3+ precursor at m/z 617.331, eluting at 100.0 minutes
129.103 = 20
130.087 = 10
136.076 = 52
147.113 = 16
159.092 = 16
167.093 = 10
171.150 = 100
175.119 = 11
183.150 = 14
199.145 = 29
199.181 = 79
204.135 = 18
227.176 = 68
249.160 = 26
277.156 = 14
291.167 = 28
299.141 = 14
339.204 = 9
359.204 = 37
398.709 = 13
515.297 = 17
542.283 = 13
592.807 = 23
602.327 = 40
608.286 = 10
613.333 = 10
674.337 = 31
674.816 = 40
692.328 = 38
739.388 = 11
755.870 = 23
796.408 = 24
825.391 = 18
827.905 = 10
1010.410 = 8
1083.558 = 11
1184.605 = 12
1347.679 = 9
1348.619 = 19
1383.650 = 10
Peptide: LLIYYTSSLH(cam)SGVPSR (probable)
Formula: C84H132N22O25 | Monoisotopic mass: 1848.9734 Da | Share of listed intensity explained: 52% | Cleavages seen: 10 of 15 | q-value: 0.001
Identified fragments: 136.076 imm Y, 175.119 y(1), 199.181 a(2), 227.176 b(2), 249.160 int. IY-CO, 277.156 int. IY, 359.204 y(3), 398.709 y(7)²⁺, 515.297 y(5), 542.283 y(10)²⁺, 592.807 y(11)²⁺, 602.327 y(6), 674.337 y(12)²⁺, 755.870 y(13)²⁺, 796.408 y(7), 1083.558 y(10), 1184.605 y(11), 1347.679 y(12)

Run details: Digested with trypsin. The instrument was Q Exactive HF, and the fragmentation method was HCD.